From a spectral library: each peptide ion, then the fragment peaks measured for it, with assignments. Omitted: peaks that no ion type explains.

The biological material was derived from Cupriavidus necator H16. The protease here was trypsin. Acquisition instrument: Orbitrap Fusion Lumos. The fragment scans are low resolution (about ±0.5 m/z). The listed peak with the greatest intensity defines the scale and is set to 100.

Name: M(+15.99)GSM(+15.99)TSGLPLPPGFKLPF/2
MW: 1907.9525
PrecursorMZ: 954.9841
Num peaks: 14
205.05 22 b2
263.10 62 y2
376.14 24 y3
439.00 9 b4
504.16 13 y4
609.22 9 b6-H2O
666.15 9 b7-H2O
779.16 13 b8-H2O
797.21 21 b8
902.36 100 y8
1007.38 25 b10
1112.48 31 y10
1282.67 15 y12
1369.65 8 y13
Estimated confidence: 99%

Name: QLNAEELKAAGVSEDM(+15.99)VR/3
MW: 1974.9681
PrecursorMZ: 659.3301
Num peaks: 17
214.09 63 a2
339.12 58 b3-NH3
410.14 53 b4-NH3
427.06 19 b4
536.23 25 y4
589.74 28 y11^2
646.13 20 y12^2
647.20 29 y5-H2O or b13-H2O^2
653.29 81 prec-H2O^3
665.15 45 y5
752.21 100 y6
775.34 47 y14^2
780.31 28 b7-H2O
868.27 48 y16^2
908.32 78 y8
979.48 36 y9 or b9-H2O
1050.41 44 y10
Estimated confidence: 99%